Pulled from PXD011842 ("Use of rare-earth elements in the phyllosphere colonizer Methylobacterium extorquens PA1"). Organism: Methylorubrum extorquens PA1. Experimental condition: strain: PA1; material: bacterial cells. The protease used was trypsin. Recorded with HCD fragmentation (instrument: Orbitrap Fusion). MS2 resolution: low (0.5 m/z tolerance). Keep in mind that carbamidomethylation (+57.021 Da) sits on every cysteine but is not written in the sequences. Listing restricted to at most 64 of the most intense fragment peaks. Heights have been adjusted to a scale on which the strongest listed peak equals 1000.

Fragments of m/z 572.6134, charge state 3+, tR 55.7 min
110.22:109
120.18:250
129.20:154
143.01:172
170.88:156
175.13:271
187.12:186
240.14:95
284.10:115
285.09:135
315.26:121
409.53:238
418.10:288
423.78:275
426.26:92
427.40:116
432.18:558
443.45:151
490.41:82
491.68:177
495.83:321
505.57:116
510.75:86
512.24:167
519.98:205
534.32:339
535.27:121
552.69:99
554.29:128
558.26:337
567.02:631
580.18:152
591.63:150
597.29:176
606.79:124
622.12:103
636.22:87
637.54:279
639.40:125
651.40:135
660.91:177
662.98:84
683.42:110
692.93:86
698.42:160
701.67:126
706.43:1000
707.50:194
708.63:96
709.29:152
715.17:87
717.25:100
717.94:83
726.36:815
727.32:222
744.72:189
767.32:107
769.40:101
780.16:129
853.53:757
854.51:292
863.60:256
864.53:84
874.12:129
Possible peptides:
* [+43.0058]-DRQPGEHFGDFVIR - 0.85
Modified residues: carbamylation on the N-terminus | Formula: C75H110N24O23 | Calculated monoisotopic mass: 1714.8176 Da | Precursor error: +0.5 ppm | Bond coverage: 7 of 13 | Protein match: Sulfite reductase [NADPH] hemoprotein beta-component (cysI, A9W4X6) | Position in protein: 576-589 | Protein's organism: Methylorubrum extorquens | Measured neutral mass: 1714.818 Da | Stretches of unproven order: D1-R2, P4-G5, G9-I13
Ions assigned:
706.43	y6
726.36	b6
853.53	y7
567.02	parent-H2O^3
432.18	b7^2
534.32	y4 or b9^2
495.83	y8^2
854.51	y7 iso1
637.54	y11^2
175.13	y1
120.18	imm F
727.32	b6 iso1
707.50	y6 iso1
597.29	b5
512.24	a4
709.29	b6-NH3
701.67	y12^2
315.26	b2
427.40	y7^2
110.22	imm H
426.26	b3-NH3